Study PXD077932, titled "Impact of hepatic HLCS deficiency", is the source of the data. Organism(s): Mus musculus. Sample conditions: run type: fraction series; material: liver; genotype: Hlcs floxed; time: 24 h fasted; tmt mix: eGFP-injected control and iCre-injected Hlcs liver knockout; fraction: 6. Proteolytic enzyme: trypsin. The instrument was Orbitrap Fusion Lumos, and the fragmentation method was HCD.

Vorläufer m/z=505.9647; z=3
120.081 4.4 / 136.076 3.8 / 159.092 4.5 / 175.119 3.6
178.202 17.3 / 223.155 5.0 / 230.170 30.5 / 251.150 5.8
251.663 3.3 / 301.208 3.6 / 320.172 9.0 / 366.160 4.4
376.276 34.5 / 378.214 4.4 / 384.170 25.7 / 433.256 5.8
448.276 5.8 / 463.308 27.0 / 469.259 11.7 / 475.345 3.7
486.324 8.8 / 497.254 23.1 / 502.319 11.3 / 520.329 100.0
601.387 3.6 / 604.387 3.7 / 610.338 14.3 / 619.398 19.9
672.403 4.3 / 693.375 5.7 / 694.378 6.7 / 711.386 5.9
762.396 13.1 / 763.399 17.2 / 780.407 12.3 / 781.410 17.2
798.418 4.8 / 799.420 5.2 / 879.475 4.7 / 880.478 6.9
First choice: M[Oxidation]VHILTSVVGSK[TMT6plex]
Match probability: 0.95
Other contenders: MVH[Oxidation]ILTSVVGSK[TMT6plex] (0.05)
Same sequence; the site is what is uncertain.
Calculated mass: 1514.8693 Da | Mass error: +1.9 ppm | Matched intensity: 73% | Cleavages seen: 9 of 11 | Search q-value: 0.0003 | Protein: Ataxin-2 (Atxn2, O70305) | Position in protein: 238-249 | Neutral mass: 1514.872 Da | Residues whose order the peaks leave open: M1-H3
Peak assignments for the first candidate: y2-18(2+) 223.155; intact tag 230.170; HI internal 251.150; y3-18(2+) 251.663; b3-64 320.172; b3-18 366.160; y1 376.276; b3 384.170; b4-64 433.256; y2 463.308; a4 469.259; b4 497.254; y3-18 502.319; y3 520.329; y4-18 601.387; b5 610.338; y4 619.398; b6-18 693.375; b6 711.386; b7-18 780.407; b7 798.418; b8-18 879.475